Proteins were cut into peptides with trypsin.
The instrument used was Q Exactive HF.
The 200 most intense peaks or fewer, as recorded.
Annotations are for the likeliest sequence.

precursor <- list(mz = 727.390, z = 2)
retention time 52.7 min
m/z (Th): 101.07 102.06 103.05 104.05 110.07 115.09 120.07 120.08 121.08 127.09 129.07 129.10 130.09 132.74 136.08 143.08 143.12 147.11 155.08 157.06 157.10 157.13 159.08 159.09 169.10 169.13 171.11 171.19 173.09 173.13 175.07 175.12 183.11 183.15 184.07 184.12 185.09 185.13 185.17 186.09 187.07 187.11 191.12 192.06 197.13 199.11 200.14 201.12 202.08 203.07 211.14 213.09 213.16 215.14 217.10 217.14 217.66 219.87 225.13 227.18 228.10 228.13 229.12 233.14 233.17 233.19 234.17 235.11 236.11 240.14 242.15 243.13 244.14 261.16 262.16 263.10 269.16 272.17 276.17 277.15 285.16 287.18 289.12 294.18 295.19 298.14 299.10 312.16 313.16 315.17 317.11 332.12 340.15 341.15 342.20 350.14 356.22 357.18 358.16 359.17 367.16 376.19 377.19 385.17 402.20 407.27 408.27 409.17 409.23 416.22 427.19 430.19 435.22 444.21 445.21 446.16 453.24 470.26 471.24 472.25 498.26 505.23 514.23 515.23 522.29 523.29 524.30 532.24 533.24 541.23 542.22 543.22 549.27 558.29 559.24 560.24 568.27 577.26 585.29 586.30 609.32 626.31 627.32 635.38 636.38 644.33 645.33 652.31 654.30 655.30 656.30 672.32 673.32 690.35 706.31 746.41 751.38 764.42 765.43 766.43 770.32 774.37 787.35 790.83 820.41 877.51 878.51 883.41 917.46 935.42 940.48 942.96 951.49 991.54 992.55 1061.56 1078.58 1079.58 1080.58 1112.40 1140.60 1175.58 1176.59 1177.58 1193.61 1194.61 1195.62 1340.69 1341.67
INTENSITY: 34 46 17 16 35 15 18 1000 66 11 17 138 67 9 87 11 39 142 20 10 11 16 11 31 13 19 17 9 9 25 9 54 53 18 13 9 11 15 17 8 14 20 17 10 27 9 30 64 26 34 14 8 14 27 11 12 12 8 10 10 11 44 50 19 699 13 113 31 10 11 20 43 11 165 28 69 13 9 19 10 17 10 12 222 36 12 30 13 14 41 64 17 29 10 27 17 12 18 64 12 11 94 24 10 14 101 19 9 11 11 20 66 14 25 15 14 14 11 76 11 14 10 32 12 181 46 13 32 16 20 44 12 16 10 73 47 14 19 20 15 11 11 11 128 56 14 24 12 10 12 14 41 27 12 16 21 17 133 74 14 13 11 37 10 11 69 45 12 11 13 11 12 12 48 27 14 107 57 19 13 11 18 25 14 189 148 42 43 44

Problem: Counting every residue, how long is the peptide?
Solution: Residue count: 12.

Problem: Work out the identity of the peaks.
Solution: 120.08 Imm-F | 233.17 a2 | 294.18 y2 | 1193.61 y10 | 522.29 y4 | 261.16 b2 | 1194.61 y10 isotope | 147.11 y1 | 129.10 y1-H2O | 764.42 y6 | 635.38 y5 | 234.17 a2 isotope | 1078.58 y9 | 407.27 y3 | 376.19 b3 | 471.24 LEID internal | 765.43 y6 isotope | 263.10 FD internal | 877.51 y7 | 130.09 y1-NH3 | 121.08 Imm-F isotope | 430.19 DSNL internal | 201.12 ID-CO internal | 317.11 DSN internal | 358.16 EID internal | 1079.58 y9 isotope | 636.38 y5 isotope | 229.12 ID internal | 991.54 y8 | 523.29 y4 isotope | 102.06 Imm-E | 878.51 y7 isotope | 228.13 NL internal | 243.13 LE internal | 1340.69 y11 | 1195.62 y10 2nd isotope | 315.17 SNL internal | 295.19 y2 isotope | 203.07 DS internal | 235.11 FD-CO internal | 299.10 DSN-H2O internal | 200.14 NL-CO internal | 340.15 EID-H2O internal | 262.16 b2 isotope | 215.14 LE-CO internal | 992.55 y8 isotope | 342.20 IDI internal | 202.08 SN internal | 444.21 SNLE internal | 1176.59 y10-NH3 | 377.19 b3 isotope | 746.41 y6-H2O | 1080.58 y9 2nd isotope | 577.26 b5 | 408.27 y3 isotope | 276.17 y2-H2O | 357.18 NLE internal | 332.12 FDS-H2O internal | 350.14 FDS internal | 549.27 a5 | 445.21 SNLE internal isotope | 766.43 y6 2nd isotope | 1061.56 y9-NH3 | 184.07 SN-H2O internal | 524.30 y4 2nd isotope | 356.22 LEI internal | 690.35 b6 | 470.26 NLEI internal | 472.25 LEID internal isotope | 244.14 LE internal isotope | 225.13 LE-H2O internal | 236.11 FD-CO internal isotope | 277.15 y2-NH3 | 341.15 EID-H2O internal isotope | 175.07 DS-CO internal

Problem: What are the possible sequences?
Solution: LFDSNLEIDIFK
Probability correct: 99%
Close rivals: -